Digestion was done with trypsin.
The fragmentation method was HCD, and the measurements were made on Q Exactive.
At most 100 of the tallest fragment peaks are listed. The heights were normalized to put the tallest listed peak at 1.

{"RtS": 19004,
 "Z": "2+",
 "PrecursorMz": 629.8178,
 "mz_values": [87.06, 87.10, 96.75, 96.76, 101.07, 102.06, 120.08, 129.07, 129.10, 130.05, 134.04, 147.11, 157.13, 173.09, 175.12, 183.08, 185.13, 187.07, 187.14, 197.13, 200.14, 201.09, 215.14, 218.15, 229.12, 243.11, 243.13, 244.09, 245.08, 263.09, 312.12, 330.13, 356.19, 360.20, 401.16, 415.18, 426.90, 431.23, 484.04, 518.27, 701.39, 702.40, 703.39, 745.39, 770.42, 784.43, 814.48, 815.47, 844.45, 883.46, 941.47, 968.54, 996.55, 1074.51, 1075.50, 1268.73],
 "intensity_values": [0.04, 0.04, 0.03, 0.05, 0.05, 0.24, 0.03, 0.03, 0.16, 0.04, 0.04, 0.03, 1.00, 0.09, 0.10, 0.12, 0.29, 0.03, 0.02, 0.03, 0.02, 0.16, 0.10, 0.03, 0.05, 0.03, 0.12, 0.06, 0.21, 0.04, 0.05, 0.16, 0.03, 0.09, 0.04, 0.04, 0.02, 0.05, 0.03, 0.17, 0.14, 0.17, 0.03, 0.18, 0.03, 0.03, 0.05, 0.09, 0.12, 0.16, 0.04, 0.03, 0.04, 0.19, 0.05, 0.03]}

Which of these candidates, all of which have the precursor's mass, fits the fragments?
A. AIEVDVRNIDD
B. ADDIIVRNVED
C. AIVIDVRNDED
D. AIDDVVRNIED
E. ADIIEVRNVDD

D
The matched b and y ions number 3 for A, 6 for B, 5 for C, 9 for D and 2 for E.

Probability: 99%
Interpreted peaks: {"87.06": "imm. N", "102.06": "imm. E", "134.04": "y1", "157.13": "a2", "185.13": "b2", "215.14": "internal-IE-28", "229.12": "internal-ID", "243.13": "internal-IE", "245.08": "y2-18", "263.09": "y2", "330.13": "internal-DDV", "415.18": "b4", "745.39": "y6", "844.45": "y7", "883.46": "b8", "941.47": "y8-18", "996.55": "b9", "1074.51": "y9"}